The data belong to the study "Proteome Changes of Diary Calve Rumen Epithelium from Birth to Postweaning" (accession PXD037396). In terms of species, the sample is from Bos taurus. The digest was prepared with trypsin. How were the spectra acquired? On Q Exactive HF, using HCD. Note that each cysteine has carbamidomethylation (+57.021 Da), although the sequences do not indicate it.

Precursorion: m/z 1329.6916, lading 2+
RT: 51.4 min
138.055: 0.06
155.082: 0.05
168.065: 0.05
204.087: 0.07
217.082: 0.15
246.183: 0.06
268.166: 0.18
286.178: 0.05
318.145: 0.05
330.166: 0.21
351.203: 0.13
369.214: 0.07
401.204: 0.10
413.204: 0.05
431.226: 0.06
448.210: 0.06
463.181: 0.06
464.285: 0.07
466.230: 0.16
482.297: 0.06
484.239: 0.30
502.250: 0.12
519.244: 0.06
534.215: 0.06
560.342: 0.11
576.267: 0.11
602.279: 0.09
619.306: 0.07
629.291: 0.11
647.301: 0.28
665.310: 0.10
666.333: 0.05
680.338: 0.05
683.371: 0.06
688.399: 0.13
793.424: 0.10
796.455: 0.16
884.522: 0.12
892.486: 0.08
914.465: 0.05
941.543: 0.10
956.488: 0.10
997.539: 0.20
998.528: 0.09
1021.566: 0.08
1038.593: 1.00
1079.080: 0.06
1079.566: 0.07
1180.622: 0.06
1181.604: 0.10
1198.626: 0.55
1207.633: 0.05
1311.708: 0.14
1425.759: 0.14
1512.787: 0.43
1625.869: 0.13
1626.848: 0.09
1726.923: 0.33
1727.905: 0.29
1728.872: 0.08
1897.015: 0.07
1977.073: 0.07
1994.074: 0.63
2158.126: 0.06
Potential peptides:
1. SELATYPGITISNICPGPVQSNIVK (high)
Elemental formula: C117H192N30O38S | Precursor error: -1.8 ppm | Matched intensity: 73% | Taxon: Bos taurus
Labelled peaks: y2 = 246.18; y5 = 560.34; y6 = 688.40; y8 = 884.52; y9 = 941.54; y10 = 1038.59; y11 = 1198.63; y12 = 1311.71; y13 = 1425.76; y14 = 1512.79; y15 = 1625.87; y16 = 1726.92; y18 = 1897.02; y19 = 1994.07; y19++ = 997.54; y20++ = 1079.08; b2 = 217.08; b3 = 330.17; b4 = 401.20; b5 = 502.25; b6 = 665.31; y10-NH3 = 1021.57; y11-H2O = 1180.62; y11-NH3 = 1181.60; y19-NH3 = 1977.07; b5-H2O = 484.24; b6-H2O = 647.30; b9-H2O = 914.47; internal PG = 155.08; internal PGI = 268.17; internal LAT = 286.18; internal YPG = 318.15; internal PGPV = 351.20; internal PGIT = 369.21; internal YPGI = 431.23; internal PGITI = 482.30